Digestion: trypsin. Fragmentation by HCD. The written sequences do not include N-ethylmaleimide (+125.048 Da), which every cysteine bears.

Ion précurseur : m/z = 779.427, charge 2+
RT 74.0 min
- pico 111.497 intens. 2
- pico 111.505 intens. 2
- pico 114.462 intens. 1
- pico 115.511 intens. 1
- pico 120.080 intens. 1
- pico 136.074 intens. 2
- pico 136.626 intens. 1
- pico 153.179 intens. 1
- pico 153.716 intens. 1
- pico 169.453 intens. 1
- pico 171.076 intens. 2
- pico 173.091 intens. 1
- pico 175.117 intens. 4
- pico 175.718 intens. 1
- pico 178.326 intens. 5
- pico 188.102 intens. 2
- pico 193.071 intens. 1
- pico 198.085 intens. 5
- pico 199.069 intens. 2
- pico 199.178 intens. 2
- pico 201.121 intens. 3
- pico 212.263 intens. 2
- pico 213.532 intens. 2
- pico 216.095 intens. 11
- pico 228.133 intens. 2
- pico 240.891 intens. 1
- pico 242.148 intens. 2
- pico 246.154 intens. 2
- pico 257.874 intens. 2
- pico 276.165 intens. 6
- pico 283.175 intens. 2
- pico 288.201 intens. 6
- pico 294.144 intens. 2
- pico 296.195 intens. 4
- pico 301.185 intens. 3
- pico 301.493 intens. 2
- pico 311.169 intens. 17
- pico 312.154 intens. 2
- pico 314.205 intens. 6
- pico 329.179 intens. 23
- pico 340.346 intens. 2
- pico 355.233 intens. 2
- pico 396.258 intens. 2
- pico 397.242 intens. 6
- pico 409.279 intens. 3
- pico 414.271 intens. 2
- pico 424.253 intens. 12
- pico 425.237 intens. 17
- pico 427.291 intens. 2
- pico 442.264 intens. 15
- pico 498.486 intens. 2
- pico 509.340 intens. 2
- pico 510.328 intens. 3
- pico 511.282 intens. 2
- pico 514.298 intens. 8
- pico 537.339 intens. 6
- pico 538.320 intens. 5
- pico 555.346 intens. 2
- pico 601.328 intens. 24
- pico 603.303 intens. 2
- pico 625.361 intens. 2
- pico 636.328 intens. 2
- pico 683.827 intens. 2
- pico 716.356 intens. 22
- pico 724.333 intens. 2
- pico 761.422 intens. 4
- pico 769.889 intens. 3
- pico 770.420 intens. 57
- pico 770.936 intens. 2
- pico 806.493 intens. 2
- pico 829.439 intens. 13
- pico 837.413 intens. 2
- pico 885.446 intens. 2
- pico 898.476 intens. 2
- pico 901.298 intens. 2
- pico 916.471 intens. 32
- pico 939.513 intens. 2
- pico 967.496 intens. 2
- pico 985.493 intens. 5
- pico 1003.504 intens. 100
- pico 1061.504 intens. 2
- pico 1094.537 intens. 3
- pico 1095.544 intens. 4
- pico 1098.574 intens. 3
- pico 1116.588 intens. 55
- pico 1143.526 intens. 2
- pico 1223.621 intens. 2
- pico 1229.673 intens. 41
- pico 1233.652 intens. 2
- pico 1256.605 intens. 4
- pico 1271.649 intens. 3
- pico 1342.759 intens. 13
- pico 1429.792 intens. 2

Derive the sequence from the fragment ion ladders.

The precursor is at m/z 779.427, its charge is 2+, and its neutral mass is 1556.839 Da.

y ladder as read from the C-terminus, with water plus a proton (19.018) as the base:
y1 175.117: +156.099 = R
y2 288.201: +113.084 = L/I
y4 514.298: +226.097 = a gap that fits E + P (order open)
y5 601.328: +87.030 = S
y6 716.356: +115.028 = D
y7 829.439: +113.083 = L/I
y8 916.471: +87.032 = S
y9 1003.504: +87.033 = S
y10 1116.588: +113.084 = L/I
y11 1229.673: +113.085 = L/I
y12 1342.759: +113.086 = L/I
y13 1429.792: +87.033 = S
What remains between the final y ion and the whole peptide (MH+)? 128.05 = Q

b series, N-terminal residue first, counted from a proton (1.007):
b2 216.095: +215.088 = a gap that fits N + T, or Q + S (order open)
b3 329.179: +113.084 = L/I
b4 442.264: +113.085 = L/I
b5 555.346: +113.082 = L/I

What the steps support is QSLLLSSLDS[226.097]LR; they leave the rest open. Any L could be I.

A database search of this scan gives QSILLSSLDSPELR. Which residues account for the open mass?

- PE: calculated 226.095, observed 226.097
Calculated mass 1556.841 Da; observed 1556.839 Da.

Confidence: firm
Assigned peaks:
y9 1003.504
precursor-H2O 2+ 770.420
y10 1116.588
y11 1229.673
y8 916.471
y5 601.328
b3 329.179
y6 716.356
b3-H2O 311.169
b4-NH3 425.237
b4 442.264
y7 829.439
y12 1342.759
b4-H2O 424.253
b2 216.095
y4 514.298
internal SIL 314.205
y2 288.201
b5-H2O 537.339
b2-H2O 198.085
b5-NH3 538.320
y9-H2O 985.493
y1 175.117
internal SIL-H2O 296.195
a3 301.185
y10-H2O 1098.574
internal SI 201.121
internal SILL 427.291
a2 188.102
y13 1429.792
b3-NH3 312.154
b5 555.346
b6-NH3 625.361
b9-H2O 939.513
b2-NH3 199.069
a4 414.271